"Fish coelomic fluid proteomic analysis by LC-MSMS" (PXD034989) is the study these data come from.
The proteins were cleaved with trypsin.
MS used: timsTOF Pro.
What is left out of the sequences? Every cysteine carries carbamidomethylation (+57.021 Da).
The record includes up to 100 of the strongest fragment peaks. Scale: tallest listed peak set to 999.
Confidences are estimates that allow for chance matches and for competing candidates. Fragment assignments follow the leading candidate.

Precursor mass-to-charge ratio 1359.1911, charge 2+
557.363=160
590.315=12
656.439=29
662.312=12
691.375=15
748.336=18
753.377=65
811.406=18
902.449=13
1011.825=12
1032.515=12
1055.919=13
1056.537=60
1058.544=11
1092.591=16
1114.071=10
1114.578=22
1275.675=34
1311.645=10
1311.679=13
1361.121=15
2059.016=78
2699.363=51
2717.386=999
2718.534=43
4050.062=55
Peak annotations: 557.36 (y5); 656.44 (y6); 1275.68 (y11); 1114.07 (y20^2+); 753.38 (b6); 1056.54 (b9); 2717.39 (prec); 1114.58 (y20^2+ iso1)
Rank 1: YLDVYVFGVGSEIFDEDIVPLVTK
Probability correct: 0.90
Mods: none
Precursor mass error: -7.8 ppm
Intensity explained: 77%
Bond coverage: 6 of 23
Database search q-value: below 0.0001
Observed mass: 2716.368 Da